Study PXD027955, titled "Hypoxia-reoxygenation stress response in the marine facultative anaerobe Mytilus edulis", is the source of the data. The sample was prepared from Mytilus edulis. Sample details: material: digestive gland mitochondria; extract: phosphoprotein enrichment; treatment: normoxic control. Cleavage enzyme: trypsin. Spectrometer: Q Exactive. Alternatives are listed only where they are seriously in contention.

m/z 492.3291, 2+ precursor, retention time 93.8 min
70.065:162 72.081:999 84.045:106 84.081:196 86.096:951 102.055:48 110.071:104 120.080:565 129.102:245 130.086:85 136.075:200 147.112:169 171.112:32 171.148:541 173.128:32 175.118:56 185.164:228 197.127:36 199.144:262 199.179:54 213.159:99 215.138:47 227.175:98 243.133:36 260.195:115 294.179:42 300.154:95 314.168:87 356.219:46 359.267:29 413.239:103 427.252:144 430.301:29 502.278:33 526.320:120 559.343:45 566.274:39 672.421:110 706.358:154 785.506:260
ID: VVLLEAVIK, probability 0.99
Formula: C47H86N10O12 | Theoretical neutral mass: 982.6427 Da | Precursor error: +1.0 ppm | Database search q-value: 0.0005 | Species: Mytilus edulis | Precursor neutral mass: 982.644 Da | Stretches of unproven order: none
Ions assigned: 147.112 y1 | 260.195 y2 | 359.267 y3 | 430.301 y4 | 559.343 y5 | 672.421 y6 | 785.506 y7 | 199.144 b2 | 129.102 y1-H2O | 130.086 y1-NH3 | 171.148 a2 | 171.112 int AV | 185.164 int VL-CO | 199.179 int LL-CO | 213.159 int VL | 215.138 int LE-CO | 227.175 int LL | 243.133 int LE | 300.154 int EAV | 314.168 int LEA | 356.219 int LLE | 413.239 int LEAV | 427.252 int LLEA | 72.081 immonium V | 84.045 immonium E-H2O | 84.081 immonium K-NH3 | 86.096 immonium L/I | 102.055 immonium E